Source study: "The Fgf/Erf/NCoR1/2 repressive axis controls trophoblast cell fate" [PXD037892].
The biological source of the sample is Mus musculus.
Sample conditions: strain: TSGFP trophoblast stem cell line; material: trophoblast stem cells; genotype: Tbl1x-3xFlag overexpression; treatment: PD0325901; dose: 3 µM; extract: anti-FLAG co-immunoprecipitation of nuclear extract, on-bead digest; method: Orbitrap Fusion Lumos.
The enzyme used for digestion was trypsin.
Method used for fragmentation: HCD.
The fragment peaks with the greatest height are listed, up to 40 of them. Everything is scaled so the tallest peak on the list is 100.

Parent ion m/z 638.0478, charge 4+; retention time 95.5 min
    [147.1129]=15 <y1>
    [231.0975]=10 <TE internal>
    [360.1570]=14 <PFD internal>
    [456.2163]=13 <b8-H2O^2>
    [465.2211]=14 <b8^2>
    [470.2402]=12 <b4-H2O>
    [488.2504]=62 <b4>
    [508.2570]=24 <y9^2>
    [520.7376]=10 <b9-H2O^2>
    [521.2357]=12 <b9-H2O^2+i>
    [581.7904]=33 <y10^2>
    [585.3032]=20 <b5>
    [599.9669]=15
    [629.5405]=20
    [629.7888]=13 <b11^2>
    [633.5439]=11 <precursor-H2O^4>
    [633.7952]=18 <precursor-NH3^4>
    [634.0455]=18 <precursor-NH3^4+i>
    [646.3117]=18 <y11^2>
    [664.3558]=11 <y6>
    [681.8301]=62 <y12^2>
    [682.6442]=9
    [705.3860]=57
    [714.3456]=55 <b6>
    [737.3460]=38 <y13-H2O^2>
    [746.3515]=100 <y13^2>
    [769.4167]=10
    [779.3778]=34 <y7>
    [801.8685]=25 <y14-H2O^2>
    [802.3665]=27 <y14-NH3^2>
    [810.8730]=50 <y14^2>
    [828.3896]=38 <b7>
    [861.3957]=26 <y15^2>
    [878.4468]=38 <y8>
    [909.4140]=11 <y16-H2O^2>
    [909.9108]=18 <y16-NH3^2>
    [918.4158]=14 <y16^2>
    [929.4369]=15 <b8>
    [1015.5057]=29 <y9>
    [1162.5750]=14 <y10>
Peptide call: KPFDPENTEEAEFHVDESTTVK
Conf.: very high
PTMs: none | Chemical formula: C111H165N27O42 | Intensity explained: 89% | Cleavages seen: 14 of 21 | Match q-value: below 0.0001